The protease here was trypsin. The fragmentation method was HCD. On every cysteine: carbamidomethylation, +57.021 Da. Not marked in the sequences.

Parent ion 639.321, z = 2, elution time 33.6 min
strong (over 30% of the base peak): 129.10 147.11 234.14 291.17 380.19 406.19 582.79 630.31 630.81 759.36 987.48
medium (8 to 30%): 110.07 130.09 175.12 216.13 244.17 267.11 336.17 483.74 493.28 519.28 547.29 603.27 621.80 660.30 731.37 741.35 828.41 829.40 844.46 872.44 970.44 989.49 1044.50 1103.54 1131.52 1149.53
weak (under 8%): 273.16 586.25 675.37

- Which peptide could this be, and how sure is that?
  #1 RESTEGVLDGSK | 99%

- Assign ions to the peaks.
  147.11  y1
234.14  y2
291.17  y3
406.19  y4
519.28  y5
675.37  y7
603.27  b5
660.30  b6
759.36  b7
380.19  b7 2+
872.44  b8
987.48  b9
1044.50  b10
1131.52  b11
129.10  y1-H2O
130.09  y1-NH3
216.13  y2-H2O
273.16  y3-H2O
586.25  b5-NH3
741.35  b7-H2O
970.44  b9-NH3
731.37  a7
844.46  a8
1103.54  a11
630.31  precursor-H2O 2+
630.81  precursor-NH3 2+

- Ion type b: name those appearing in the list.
  b5, b6, b7, b8, b9, b10 and b11.